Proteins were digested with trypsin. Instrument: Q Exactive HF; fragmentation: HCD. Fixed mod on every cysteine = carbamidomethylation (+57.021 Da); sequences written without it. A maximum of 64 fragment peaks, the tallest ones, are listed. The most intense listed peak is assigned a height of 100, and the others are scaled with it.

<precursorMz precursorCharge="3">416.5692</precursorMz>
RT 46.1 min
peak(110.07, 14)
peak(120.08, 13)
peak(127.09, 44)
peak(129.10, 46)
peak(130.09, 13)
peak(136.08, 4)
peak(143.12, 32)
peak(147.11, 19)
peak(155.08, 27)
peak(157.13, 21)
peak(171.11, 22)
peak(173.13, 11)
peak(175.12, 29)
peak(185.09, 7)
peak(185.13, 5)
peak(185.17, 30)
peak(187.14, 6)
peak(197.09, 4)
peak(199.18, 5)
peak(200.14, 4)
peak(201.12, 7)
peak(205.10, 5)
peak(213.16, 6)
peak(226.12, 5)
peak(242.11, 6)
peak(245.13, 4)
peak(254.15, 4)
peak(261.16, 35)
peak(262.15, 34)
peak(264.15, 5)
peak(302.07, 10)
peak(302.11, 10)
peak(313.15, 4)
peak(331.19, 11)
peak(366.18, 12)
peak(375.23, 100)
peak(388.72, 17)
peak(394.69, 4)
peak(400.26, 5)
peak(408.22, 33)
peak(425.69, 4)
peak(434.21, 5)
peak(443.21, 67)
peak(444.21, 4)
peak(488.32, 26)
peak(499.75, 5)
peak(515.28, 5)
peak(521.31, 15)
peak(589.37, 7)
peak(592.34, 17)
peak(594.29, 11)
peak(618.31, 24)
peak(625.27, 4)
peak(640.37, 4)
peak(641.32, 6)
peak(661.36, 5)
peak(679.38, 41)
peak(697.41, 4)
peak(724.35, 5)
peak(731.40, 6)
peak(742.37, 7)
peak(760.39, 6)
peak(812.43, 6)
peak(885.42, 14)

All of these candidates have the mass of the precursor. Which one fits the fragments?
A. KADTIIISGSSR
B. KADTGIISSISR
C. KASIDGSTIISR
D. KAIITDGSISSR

It's C: KASIDGSTIISR.

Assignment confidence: confident
Explained peaks: 175.12 = y1; 200.14 = b2; 245.13 = y2-17; 262.15 = y2; 375.23 = y3; 400.26 = b4; 488.32 = y4; 515.28 = b5; 589.37 = y5; 641.32 = b7-18; 742.37 = b8-18; 760.39 = b8